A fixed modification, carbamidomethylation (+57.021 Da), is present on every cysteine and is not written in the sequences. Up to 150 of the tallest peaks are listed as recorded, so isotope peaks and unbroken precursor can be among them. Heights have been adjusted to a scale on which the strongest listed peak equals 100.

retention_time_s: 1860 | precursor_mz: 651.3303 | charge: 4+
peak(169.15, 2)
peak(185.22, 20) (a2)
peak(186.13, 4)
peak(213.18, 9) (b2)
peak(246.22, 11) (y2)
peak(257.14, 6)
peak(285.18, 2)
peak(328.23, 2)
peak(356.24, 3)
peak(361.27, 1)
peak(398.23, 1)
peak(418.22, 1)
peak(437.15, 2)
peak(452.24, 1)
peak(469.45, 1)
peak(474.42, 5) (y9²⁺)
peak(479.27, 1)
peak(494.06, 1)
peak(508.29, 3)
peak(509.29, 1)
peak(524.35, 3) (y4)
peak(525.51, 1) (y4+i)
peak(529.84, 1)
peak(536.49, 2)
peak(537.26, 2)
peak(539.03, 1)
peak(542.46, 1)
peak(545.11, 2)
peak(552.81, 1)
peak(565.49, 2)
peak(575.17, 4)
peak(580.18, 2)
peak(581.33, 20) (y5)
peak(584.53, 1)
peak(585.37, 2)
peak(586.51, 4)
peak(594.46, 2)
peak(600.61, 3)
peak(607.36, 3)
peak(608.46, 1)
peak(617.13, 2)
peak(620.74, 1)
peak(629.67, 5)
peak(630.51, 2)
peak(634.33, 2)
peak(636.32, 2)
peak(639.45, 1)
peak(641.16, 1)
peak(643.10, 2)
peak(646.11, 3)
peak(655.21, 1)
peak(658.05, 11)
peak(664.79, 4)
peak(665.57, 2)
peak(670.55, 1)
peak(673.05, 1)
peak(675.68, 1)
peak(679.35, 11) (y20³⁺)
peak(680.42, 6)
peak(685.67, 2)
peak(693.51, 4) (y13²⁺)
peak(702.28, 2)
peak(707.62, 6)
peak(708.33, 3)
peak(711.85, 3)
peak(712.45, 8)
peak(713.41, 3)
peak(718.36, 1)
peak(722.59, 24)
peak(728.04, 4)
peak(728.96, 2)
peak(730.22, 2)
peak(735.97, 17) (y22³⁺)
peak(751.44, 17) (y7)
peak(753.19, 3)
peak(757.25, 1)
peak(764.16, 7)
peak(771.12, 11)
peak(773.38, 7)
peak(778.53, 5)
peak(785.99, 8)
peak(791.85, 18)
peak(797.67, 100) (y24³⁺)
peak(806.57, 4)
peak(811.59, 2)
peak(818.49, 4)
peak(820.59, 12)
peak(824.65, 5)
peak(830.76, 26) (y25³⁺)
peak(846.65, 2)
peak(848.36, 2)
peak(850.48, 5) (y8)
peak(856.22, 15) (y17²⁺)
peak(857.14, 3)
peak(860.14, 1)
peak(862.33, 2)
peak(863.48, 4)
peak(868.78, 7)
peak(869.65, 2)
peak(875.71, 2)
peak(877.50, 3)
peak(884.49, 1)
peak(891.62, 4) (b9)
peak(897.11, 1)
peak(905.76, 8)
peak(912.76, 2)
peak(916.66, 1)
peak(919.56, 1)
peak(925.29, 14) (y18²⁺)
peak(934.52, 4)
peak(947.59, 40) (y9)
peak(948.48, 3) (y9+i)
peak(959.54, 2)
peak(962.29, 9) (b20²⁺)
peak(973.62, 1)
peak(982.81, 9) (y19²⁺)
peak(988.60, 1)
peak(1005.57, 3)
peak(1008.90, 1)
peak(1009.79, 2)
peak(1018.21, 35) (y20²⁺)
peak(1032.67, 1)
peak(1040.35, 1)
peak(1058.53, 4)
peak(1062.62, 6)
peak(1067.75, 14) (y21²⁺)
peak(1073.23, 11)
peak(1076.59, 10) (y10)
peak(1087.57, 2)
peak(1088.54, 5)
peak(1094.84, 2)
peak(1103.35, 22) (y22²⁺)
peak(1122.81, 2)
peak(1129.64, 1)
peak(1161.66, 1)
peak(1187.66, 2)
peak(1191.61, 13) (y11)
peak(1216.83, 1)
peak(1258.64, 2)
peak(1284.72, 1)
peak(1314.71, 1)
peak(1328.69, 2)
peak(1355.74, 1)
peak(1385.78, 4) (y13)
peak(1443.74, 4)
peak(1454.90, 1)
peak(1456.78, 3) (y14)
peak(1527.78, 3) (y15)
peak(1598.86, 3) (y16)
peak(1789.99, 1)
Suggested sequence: IVGQAVADHLAAAGHDEPVAVGYDAR - 0.99
Modified residues: none; Elemental formula: C113H176N34O37; Theoretical neutral mass: 2601.2936 Da; Backbone bonds with an ion: 21 of 25; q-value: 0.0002; Neutral mass: 2601.292 Da

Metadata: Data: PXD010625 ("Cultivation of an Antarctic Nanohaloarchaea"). Recorded for this sample: run type: fraction series; organism: Candidatus Nanohaloarchaeum antarcticus with Halorubrum lacusprofundi (enrichment co-culture); material: cells (whole cell protein extract); extract: SDS-PAGE gel slice, in-gel trypsin digest; fraction: gel slice 52-95 kDa. Digestion was done with trypsin. Run on Orbitrap Fusion Lumos. Fragments were measured at unit resolution, so match them within 0.5 m/z.